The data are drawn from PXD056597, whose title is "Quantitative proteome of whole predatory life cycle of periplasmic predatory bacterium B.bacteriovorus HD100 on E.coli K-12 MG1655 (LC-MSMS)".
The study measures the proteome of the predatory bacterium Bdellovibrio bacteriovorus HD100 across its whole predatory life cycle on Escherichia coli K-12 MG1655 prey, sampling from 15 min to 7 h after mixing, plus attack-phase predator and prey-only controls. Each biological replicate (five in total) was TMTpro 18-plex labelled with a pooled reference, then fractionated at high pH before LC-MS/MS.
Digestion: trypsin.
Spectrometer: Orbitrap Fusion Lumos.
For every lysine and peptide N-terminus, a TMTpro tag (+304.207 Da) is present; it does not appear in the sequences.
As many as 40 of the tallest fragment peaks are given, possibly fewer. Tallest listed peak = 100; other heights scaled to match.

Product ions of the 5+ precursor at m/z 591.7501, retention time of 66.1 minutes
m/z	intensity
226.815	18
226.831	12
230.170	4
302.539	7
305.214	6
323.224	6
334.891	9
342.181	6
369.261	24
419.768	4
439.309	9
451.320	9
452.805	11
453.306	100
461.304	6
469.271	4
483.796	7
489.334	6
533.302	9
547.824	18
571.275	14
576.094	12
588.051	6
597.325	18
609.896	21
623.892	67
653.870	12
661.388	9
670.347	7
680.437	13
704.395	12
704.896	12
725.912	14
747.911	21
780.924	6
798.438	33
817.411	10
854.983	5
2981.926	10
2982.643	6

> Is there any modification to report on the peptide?
Modifications to report: none.

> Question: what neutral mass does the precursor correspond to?
With 1.00728 as the proton mass, (m/z − 1.00728) × 5 = 2953.714 Da.

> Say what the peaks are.
305.214 is tag ion | 342.181 is PPF internal | 369.261 is b1^2 | 451.320 is y1 | 453.306 is b3^2 | 469.271 is y5^2 | 533.302 is y6^2 | 597.325 is y7^2 | 623.892 is b6^2 | 653.870 is y8^2 | 680.437 is b7^2 | 704.395 is y9^2 | 704.896 is y9^2 iso1 | 747.911 is y10^2 | 798.438 is y11^2 | 854.983 is y12^2

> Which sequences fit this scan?
KPAPPFITSTLQQESNRK
ID confidence: 99%